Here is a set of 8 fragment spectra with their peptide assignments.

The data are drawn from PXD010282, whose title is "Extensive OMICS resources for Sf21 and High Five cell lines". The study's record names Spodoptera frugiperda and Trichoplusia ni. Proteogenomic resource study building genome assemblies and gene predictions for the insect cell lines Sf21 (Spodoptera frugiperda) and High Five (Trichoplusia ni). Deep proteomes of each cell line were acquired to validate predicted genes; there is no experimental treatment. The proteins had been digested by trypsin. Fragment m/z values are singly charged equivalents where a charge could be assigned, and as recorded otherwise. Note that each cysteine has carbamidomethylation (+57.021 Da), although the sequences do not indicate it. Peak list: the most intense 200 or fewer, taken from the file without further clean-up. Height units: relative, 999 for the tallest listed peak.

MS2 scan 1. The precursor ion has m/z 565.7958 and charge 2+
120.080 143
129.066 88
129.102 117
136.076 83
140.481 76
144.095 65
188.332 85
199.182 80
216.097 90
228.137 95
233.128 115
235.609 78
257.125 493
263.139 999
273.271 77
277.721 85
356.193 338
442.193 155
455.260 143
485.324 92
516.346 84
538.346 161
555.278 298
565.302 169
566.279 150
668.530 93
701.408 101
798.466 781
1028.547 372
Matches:
  GAQVVAINDPF, probability 0.99
Peaks accounted for:
immonium F	120.08
b(2)+	129.07
b(3)+	257.13
y(2)+	263.14
b(4)+	356.19
b(5)+	455.26

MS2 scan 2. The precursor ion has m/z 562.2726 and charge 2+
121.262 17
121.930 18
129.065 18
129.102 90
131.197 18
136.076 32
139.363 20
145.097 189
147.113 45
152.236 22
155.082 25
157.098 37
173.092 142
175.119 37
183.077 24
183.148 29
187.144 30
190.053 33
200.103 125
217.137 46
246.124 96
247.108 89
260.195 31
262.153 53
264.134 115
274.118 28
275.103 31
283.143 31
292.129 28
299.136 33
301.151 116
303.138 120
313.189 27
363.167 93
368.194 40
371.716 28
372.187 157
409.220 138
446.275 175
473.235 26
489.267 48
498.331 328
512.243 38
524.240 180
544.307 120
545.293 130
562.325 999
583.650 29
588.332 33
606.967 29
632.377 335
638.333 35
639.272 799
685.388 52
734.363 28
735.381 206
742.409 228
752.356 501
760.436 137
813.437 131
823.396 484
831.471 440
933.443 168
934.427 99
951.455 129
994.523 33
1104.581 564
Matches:
  TAQAIN(+0.98)DFSR, probability 0.99
Peaks accounted for:
a(2)+	145.10
b(2)-H2O+	155.08
b(2)+	173.09
y(1)+	175.12
int. AQ	200.10
y(2)+	262.15
b(3)-H2O+	283.14
b(3)+	301.15
int. QAI	313.19
b(4)+	372.19
y(3)+	409.22
y(4)+	524.24
y(5)+	639.27
y(6)+	752.36
y(7)+	823.40
y(8)-H2O+	933.44
y(8)-NH3+	934.43
y(8)+	951.46

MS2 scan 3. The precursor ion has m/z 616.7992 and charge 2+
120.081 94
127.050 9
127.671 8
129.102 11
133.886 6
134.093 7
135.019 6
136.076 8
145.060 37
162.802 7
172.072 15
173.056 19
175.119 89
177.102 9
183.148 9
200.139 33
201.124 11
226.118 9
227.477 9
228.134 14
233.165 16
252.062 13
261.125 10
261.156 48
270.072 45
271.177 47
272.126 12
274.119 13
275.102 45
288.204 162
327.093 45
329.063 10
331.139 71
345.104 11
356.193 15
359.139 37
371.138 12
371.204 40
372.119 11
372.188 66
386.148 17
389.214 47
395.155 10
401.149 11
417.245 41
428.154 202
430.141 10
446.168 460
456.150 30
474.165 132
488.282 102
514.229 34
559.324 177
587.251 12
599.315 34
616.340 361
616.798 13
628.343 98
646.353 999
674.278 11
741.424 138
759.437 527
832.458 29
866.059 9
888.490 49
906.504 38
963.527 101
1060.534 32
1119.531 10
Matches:
  DGN(-17.03)GFISAAELR, probability 0.90
Peaks accounted for:
immonium F	120.08
a(2)+	145.06
b(2)+	173.06
y(1)+	175.12
int. IS	201.12
b(3)-H2O+	252.06
b(3)+	270.07
y(2)-NH3+	271.18
int. AAE	272.13
y(2)+	288.20
b(4)+	327.09
y(3)+	417.25
a(5)+	446.17
b(5)-H2O+	456.15
b(5)+	474.17
y(4)+	488.28
y(5)+	559.32
b(6)+	587.25
p++	616.80
y(6)-H2O+	628.34
y(6)+	646.35
b(7)+	674.28
y(7)-H2O+	741.42
y(7)+	759.44
y(8)-H2O+	888.49
y(8)+	906.50
y(9)+	963.53
y(10)+	1060.53

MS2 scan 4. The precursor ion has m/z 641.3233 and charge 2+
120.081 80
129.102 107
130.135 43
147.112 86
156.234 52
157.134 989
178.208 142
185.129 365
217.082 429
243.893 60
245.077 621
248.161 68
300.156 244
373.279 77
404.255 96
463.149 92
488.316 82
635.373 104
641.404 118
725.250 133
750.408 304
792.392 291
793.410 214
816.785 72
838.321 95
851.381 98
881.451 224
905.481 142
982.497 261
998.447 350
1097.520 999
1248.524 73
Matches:
  ALDTMN(+0.98)FDILK, probability 0.99
Peaks accounted for:
immonium F	120.08
y(1)-H2O+	129.10
y(1)+	147.11
a(2)+	157.13
b(2)+	185.13
int. DT	217.08
b(3)+	300.16
y(3)+	373.28
int. DTMN(+0.98)	463.15
y(4)+	488.32
y(5)+	635.37
y(6)+	750.41
y(7)+	881.45
y(8)+	982.50
y(9)+	1097.52

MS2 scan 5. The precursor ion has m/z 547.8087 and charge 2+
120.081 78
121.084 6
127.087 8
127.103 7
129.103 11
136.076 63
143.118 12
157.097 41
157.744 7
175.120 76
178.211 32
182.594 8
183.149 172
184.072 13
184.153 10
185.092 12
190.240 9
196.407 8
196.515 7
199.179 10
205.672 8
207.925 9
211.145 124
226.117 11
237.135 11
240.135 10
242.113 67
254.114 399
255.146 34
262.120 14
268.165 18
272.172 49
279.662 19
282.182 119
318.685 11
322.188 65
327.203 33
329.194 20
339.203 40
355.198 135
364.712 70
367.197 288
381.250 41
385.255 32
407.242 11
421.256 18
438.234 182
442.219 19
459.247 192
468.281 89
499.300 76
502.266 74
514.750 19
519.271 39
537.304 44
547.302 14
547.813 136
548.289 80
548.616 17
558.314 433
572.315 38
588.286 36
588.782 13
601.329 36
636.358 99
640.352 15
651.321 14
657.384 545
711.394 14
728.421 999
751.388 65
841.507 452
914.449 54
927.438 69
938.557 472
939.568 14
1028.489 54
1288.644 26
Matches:
  (+27.99)-GAPLAVVHFR, probability 0.90
Peaks accounted for:
immonium F	120.08
immonium F 13C	121.08
y(1)+	175.12
int. PL-CO	183.15
int. PL-CO 13C	184.15
int. PL	211.15
a(3)+	226.12
int. VH	237.14
b(3)+	254.11
int. APL	282.18
y(2)+	322.19
y(5)++	329.19
a(4)+	339.20
y(6)++	364.71
b(4)+	367.20
int. PLAV	381.25
int. AVVH	407.24
y(7)++	421.26
b(5)+	438.23
y(3)-NH3+	442.22
y(3)+	459.25
b(6)+	537.30
p++	547.81
y(4)+	558.31
y(5)-NH3+	640.35
y(5)+	657.38
y(6)-NH3+	711.39
y(6)+	728.42
y(7)+	841.51
y(8)+	938.56
y(8)+ 13C	939.57

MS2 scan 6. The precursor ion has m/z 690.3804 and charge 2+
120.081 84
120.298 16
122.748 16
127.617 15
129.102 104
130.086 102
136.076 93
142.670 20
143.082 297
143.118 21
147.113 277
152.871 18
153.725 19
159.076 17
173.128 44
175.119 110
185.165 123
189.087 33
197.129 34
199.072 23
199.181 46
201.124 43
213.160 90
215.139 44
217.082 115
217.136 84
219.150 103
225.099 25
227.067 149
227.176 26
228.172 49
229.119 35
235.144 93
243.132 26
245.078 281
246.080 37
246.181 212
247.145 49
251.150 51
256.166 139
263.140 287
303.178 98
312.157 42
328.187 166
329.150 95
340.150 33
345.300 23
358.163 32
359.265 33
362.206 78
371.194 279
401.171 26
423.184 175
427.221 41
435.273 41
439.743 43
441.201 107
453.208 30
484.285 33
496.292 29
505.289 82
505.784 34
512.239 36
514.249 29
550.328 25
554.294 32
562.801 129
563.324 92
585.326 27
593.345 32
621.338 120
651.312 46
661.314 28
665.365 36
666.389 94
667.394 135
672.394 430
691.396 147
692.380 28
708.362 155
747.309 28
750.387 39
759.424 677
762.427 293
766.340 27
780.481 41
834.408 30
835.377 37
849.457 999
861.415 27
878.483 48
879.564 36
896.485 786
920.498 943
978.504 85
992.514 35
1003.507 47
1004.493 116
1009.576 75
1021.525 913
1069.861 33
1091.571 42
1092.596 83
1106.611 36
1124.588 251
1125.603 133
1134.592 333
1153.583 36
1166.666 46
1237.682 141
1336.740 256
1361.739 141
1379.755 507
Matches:
  (+43.01)-VIDLHSPSEIVK, probability 0.90
Peaks accounted for:
y(1)-H2O+	129.10
y(1)-NH3+	130.09
b(1)+	143.08
y(1)+	147.11
a(2)+	228.17
y(2)+	246.18
b(2)+	256.17
y(6)-NH3++	328.19
y(3)+	359.27
b(3)+	371.19
int. SPSE	401.17
int. PSEI	427.22
y(8)-H2O++	439.74
int. DLHS	453.21
y(9)++	505.29
y(10)-NH3++	554.29
y(10)++	562.80
a(5)+	593.35
b(5)+	621.34
y(6)+	672.39
b(6)+	708.36
y(7)+	759.42
y(8)-H2O+	878.48
y(8)+	896.49
y(9)+	1009.58
y(10)+	1124.59
b(10)+	1134.59
y(11)+	1237.68
p+	1379.76

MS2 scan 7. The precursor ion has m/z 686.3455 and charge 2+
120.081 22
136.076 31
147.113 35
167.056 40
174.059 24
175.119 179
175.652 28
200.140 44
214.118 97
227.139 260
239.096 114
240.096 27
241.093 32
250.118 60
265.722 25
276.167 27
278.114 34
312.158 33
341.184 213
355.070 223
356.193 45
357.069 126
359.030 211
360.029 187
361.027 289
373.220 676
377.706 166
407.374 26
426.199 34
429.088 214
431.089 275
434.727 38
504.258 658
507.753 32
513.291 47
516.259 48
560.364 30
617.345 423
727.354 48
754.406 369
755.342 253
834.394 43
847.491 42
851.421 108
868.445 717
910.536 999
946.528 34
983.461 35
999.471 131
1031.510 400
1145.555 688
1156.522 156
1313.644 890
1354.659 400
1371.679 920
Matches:
  (+27.99)-VVNYNHLMPTR, probability 0.90
Peaks accounted for:
immonium Y	136.08
y(1)+	175.12
int. VN	214.12
b(2)+	227.14
int. NY-CO	250.12
y(2)+	276.17
int. NY	278.11
b(3)+	341.18
y(3)-NH3+	356.19
y(3)+	373.22
y(6)++	377.71
y(4)+	504.26
y(8)++	516.26
y(5)+	617.35
a(6)+	727.35
y(6)+	754.41
b(6)+	755.34
b(8)+	999.47
y(8)+	1031.51
y(9)+	1145.56
p+	1371.68

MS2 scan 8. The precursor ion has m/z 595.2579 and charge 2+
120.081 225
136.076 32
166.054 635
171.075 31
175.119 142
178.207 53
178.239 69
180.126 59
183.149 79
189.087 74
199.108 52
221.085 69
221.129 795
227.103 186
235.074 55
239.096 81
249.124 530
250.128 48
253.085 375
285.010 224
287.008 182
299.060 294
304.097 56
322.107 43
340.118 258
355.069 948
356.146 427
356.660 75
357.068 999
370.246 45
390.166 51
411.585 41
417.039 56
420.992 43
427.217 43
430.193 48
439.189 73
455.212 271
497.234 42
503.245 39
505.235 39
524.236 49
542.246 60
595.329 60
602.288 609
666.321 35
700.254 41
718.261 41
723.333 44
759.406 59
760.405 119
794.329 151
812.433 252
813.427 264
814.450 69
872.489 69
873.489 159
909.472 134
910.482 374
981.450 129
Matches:
  TFFPEEVSSM(+15.99), probability 0.99
Peaks accounted for:
immonium F	120.08
y(1)+	166.05
y(2)-CH4SO+	189.09
a(2)+	221.13
y(2)-H2O+	235.07
b(2)+	249.12
b(2)+ 13C	250.13
y(2)+	253.09
y(3)-H2O+	322.11
y(3)+	340.12
int. PEE	356.15
y(4)+	439.19
int. PEEV	455.21
int. PEEVS	542.25
y(7)+	794.33